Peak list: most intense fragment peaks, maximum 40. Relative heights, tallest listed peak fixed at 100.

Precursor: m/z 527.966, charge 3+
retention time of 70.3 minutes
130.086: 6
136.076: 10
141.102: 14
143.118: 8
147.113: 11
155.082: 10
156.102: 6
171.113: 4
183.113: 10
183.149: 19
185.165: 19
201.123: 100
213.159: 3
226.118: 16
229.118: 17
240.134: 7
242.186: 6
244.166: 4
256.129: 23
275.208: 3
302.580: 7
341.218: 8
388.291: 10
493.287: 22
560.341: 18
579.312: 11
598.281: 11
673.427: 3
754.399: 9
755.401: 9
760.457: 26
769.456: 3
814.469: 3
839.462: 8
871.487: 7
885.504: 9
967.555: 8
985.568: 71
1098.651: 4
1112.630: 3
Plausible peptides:
1. DLTGPLPQSIGDLKK (confidence 0.99)
Mods: none
Backbone bonds with an ion: 9 of 14
Protein match: non-specific serine/threonine protein kinase (KK1_026020, A0A151SBJ9)
Species: Cajanus cajan
Measured neutral mass: 1580.876 Da
Marked peaks: 130.086 [y1-17] | 143.118 [int(IG-28)] | 147.113 [y1] | 155.082 [int(GP)] | 171.113 [int(IG)] | 201.123 [a2] | 226.118 [int(PQ)] | 229.118 [b2] | 242.186 [int(LK)] | 256.129 [int(TGP)] | 275.208 [y2] | 388.291 [y3] | 493.287 [y9^2+] | 560.341 [y5] | 579.312 [b6-18] | 598.281 [int(PQSIGD)] | 673.427 [y6] | 760.457 [y7] | 871.487 [y8-17] | 967.555 [y9-18] | 985.568 [y9] | 1098.651 [y10]

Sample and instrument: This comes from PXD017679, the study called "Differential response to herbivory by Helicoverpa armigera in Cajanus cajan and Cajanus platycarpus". Sample species: Cajanus cajan. Sample conditions: material: leaf. The digest was prepared with trypsin. Run on Q Exactive HF.